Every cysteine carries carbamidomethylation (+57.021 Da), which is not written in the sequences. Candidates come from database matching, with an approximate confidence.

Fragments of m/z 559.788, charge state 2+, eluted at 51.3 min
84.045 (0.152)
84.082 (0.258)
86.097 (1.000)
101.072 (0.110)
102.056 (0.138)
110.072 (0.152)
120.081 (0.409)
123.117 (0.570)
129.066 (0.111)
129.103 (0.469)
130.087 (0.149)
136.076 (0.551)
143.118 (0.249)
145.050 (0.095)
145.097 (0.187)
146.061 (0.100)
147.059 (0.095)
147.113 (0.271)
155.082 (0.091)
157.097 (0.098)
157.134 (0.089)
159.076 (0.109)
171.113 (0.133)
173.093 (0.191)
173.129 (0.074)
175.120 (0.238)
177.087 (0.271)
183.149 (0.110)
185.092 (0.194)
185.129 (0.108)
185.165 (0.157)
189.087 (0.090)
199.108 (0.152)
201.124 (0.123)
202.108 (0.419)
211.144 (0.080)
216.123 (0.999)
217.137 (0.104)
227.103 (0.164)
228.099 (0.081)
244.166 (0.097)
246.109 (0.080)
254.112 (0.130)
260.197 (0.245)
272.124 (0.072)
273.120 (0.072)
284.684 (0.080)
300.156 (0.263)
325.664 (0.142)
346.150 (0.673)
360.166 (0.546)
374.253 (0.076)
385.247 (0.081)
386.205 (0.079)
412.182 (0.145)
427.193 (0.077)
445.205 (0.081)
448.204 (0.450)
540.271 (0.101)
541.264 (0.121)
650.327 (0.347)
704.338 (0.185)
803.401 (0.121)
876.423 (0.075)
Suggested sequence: TASANIIPSSTG (confidence 80%)
Assigned peaks: imm(L/I) at 86.097, a2 at 145.097, b2-H2O at 155.082, y2-H2O at 159.076, b2 at 173.093, y2 at 177.087, y3-H2O at 246.109, int(PSS-H2O) at 254.112, int(PSS) at 272.124, int(SAN) at 273.120, int(SANI) at 386.205, b5-H2O at 427.193, b5 at 445.205, y5 at 448.204, b6-H2O at 540.271, b6-NH3 at 541.264

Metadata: Material from Ectocarpus siliculosus was analysed. Sample details: strain: Ec32; material: histones from isolated nuclei; extract: acid-extracted histones, SDS-PAGE gel band, protease digest. Proteins were cut into peptides with trypsin. The instrument in this experiment was Q Exactive HF-X; ions were fragmented by HCD.